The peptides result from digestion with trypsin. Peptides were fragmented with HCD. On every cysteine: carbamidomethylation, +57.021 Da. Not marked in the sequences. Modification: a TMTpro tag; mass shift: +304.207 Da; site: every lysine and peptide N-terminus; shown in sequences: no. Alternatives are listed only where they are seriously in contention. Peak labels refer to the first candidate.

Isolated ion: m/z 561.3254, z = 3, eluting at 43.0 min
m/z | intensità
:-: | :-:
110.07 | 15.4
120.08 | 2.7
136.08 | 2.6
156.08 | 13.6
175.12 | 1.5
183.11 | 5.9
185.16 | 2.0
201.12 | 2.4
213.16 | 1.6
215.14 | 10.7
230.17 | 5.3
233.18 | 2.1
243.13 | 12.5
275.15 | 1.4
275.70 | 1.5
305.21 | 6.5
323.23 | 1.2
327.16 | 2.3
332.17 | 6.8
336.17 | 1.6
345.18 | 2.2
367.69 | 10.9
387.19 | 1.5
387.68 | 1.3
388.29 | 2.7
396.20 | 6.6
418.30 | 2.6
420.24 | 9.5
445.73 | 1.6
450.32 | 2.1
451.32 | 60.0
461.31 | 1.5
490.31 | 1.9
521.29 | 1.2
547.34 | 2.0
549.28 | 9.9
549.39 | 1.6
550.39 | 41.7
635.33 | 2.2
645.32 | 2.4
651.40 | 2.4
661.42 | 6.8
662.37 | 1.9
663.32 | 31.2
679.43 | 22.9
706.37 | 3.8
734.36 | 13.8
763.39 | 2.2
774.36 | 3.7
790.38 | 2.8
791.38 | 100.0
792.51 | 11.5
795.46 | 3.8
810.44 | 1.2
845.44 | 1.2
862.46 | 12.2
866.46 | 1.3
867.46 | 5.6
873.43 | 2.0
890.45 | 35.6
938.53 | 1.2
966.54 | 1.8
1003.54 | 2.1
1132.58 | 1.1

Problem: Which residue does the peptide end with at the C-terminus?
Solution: K (lysine).

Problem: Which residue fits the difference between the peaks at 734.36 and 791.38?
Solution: Spacing 57.02 -> glycine (G), residue mass 57.02.

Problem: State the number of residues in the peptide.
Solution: It has 10 residues.

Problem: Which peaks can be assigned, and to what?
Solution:
b5 791.38
y1 451.32
y2 550.39
b6 890.45
b3 663.32
y3 679.43
b4 734.36
int LE 243.13
a6 862.46
y4 792.51
int LE-CO 215.14
b2 549.28
b1 420.24
y3-H2O 661.42
cleaved tag 305.21
a4 706.37
b5-NH3 774.36
b3-H2O 645.32
a5 763.39
a3 635.33
b7 1003.54
int VL-CO 185.16
b6-NH3 873.43
int VL 213.16
y2++ 275.70
a2 521.29
b8 1132.58

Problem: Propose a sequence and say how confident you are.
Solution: DENAGVLEVK (prob. 99%)

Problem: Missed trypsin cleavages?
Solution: None.

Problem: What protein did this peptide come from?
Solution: Box C/D snoRNA protein 1 (ZNHIT6, Q9NWK9), residues 109 to 118.

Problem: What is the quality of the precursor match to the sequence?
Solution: A theoretical m/z of 561.3254 puts the error at 0.0 ppm.

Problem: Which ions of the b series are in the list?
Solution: b1, b2, b3, b4, b5, b6, b7 and b8.